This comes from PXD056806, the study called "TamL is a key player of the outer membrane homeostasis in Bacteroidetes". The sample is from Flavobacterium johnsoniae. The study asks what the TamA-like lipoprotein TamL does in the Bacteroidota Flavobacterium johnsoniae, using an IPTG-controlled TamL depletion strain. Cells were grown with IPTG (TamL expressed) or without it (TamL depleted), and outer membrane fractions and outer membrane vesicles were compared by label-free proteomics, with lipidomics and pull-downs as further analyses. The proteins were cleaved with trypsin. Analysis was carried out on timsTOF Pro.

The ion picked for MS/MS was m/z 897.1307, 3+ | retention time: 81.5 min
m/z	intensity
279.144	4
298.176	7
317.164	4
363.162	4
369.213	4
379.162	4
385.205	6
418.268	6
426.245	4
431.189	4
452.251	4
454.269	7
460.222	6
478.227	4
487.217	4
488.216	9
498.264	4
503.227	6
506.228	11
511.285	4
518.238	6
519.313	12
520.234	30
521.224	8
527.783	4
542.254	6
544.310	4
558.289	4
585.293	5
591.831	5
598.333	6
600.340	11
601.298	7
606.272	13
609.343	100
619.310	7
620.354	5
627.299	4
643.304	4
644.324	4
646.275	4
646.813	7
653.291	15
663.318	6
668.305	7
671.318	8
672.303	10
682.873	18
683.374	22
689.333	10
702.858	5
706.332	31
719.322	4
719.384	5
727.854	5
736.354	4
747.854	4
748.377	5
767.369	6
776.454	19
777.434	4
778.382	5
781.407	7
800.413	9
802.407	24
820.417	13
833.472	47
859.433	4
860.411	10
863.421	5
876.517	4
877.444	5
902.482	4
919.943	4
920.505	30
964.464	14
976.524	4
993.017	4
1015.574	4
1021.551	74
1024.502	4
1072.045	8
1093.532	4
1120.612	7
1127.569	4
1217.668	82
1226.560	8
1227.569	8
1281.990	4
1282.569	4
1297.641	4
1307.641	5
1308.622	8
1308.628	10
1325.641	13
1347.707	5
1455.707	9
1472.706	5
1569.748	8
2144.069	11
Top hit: GTFNTSVLGSFDVFPVTSGGVTTLTGK, firm, 99%
Modified residues: none; Elemental formula: C121H189N29O40; Calculated monoisotopic mass: 2688.3647 Da; Mass error: +2.1 ppm; Intensity explained: 61%; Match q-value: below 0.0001; From protein: Hypothetical lipoprotein (Fjoh_0405, A5FMX3); Protein positions: 97-123
Peaks accounted for: 418.268 y4+, 519.313 y5+, 620.354 y6+, 776.454 y8+, 833.472 y9+, 920.505 y10+, 1021.551 y11+, 511.285 y11++, 1120.612 y12+, 1217.668 y13+, 609.343 y13++, 682.873 y14++, 820.417 b8+, 877.444 b9+, 964.464 b10+, 1226.560 b12+, 1325.641 b13+, 1472.706 b14+, 1569.748 b15+, 902.482 y10-H2O+, 452.251 y10-NH3++, 600.340 y13-H2O++, 1347.707 y14-NH3+, 781.407 y16-NH3++, 503.227 b5-H2O+, 689.333 b7-H2O+, 802.407 b8-H2O+, 859.433 b9-H2O+, 860.411 b9-NH3+, 1093.532 b11-H2O+, 1307.641 b13-H2O+, 1308.622 b13-NH3+, 1455.707 b14-NH3+, 1297.641 a13+, 298.176 internal PVT, 385.205 internal PVTS, 683.374 y14++ isotope, 1227.569 b12+ isotope